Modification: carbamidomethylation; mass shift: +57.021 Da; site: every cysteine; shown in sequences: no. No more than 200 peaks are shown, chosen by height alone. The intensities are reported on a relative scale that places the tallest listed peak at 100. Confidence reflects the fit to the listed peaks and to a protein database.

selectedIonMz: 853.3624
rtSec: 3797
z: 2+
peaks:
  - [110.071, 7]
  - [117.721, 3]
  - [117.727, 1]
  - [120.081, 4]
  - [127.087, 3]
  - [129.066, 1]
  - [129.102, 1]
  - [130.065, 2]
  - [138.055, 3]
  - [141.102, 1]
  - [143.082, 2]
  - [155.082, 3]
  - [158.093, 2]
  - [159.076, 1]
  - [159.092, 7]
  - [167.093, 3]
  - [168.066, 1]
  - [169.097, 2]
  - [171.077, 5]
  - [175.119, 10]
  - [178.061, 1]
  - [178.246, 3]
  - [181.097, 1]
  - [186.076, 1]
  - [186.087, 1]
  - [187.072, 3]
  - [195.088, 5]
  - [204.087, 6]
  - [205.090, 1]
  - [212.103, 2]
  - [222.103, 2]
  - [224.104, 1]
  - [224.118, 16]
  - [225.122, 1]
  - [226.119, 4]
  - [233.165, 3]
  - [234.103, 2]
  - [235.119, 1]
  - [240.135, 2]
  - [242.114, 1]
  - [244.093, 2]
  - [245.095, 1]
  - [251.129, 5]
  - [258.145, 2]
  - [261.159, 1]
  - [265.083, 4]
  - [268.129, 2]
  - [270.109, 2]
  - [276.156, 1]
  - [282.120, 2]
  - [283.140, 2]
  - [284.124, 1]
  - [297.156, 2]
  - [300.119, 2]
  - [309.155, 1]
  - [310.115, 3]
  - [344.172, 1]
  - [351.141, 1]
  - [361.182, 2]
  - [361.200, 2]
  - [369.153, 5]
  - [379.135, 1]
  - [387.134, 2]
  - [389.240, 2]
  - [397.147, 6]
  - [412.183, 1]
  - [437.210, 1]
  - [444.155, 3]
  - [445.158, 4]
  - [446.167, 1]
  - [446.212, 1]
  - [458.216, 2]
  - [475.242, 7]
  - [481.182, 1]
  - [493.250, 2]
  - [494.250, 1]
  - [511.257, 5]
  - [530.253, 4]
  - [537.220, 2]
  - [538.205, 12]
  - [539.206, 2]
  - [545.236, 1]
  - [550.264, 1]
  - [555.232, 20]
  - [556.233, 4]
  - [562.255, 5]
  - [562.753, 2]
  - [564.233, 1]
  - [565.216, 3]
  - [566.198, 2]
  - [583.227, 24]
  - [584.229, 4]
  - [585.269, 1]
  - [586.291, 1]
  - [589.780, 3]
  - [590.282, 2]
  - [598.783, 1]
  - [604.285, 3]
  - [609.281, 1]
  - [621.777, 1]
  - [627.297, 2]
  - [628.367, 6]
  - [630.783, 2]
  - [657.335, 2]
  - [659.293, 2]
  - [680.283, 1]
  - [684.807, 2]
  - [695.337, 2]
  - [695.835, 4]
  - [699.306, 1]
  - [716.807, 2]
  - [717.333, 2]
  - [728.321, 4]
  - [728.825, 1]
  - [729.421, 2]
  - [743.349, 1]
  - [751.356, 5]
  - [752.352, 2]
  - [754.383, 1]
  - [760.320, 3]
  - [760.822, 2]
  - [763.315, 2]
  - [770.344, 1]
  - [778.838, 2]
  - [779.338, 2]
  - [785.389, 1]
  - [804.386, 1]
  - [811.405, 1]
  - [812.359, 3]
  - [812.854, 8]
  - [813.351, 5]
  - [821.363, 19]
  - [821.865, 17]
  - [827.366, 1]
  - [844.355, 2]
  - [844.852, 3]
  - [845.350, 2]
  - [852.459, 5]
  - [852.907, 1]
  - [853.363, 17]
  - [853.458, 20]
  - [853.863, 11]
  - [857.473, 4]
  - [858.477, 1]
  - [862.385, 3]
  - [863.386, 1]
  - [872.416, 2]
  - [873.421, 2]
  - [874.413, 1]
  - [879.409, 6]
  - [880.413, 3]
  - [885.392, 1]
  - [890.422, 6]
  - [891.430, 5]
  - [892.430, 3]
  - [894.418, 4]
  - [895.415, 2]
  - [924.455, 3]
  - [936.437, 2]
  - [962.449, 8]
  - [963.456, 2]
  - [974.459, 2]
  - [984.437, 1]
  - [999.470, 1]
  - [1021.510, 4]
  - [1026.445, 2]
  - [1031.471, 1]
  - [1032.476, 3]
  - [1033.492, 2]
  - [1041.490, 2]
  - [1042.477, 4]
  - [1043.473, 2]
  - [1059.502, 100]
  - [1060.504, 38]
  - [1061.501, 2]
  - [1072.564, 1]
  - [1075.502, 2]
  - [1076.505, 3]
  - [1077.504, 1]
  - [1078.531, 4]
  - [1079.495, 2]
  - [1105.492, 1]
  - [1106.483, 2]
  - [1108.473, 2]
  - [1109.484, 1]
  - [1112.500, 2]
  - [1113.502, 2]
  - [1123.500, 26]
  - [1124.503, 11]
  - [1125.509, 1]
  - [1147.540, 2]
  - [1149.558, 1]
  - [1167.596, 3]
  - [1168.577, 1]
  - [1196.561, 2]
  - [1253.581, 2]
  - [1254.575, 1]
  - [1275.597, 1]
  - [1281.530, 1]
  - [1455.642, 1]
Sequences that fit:
  WSDGHPM(ox)QFENWR, probability 0.85
  WSDGHP(ox)MQFENWR, probability 0.15
Same sequence; the site is what is uncertain.
PTMs: oxidation on M7
Molecular formula: C76H100N22O22S
Calculated mass: 1704.7103 Da
Intensity explained: 55%
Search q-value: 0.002
Organism: Homo sapiens
Order not shown by the fragments: none
Peak identities (top candidate):
110.07 → immonium H
120.08 → immonium F
158.09 → y1-NH3
159.09 → immonium W
175.12 → y1
310.12 → DGH internal
344.17 → y2-NH3
361.20 → y2
397.15 → SDGH internal
458.22 → y3-NH3
475.24 → y3
530.25 → y8-CH4SO^2
555.23 → a5
556.23 → a5 13C
562.26 → y8^2
562.75 → y8^2 13C
565.22 → b5-H2O
583.23 → b5
584.23 → b5 13C
598.78 → y9-CH4SO^2
604.29 → y4
621.78 → y9-H2O^2
627.30 → y10-CH4SO^2
630.78 → y9^2
659.29 → y10^2
680.28 → b6
684.81 → y11-CH4SO^2
716.81 → y11^2
728.32 → y12-CH4SO^2
728.83 → y12-CH4SO^2 13C
751.36 → y5
760.32 → y12^2
760.82 → y12^2 13C
763.32 → b7-CH4SO
821.36 → prec-CH4SO^2
821.87 → prec-CH4SO^2 13C
844.36 → prec-H2O^2
844.85 → prec-NH3^2
845.35 → prec-NH3^2 13C
853.36 → prec^2
853.86 → prec^2 13C
862.39 → y6-NH3
863.39 → y6-NH3 13C
879.41 → y6
880.41 → y6 13C
962.45 → y7-CH4SO
963.46 → y7-CH4SO 13C
1026.45 → y7
1059.50 → y8-CH4SO
1060.50 → y8-CH4SO 13C
1061.50 → y8-CH4SO 13C2
1105.49 → y8-H2O
1106.48 → y8-NH3
1123.50 → y8
1124.50 → y8 13C
1125.51 → y8 13C2
1196.56 → y9-CH4SO
1253.58 → y10-CH4SO
1254.58 → y10-CH4SO 13C
1281.53 → b11-CH4SO
1455.64 → y12-CH4SO

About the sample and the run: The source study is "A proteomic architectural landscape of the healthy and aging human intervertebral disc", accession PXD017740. The biological source of the sample is Homo sapiens. Pulverised disc tissue extracted with 4M GuHCl, ethanol precipitated, reduced/alkylated, trypsin/LysC digested, high-pH reversed-phase fractionated into 4 fractions; nanoLC C18 50 cm, Orbitrap Fusion Lumos, positive DDA, HCD, label-free MaxQuant LFQ. The sample: material: intervertebral disc; extract: 4M guanidine hydrochloride extract, tryptic peptides; fraction: high pH reversed-phase fraction 2. The proteins had been digested by trypsin. The peptide ions were fragmented by HCD; the mass spectrometer was Orbitrap Fusion Lumos.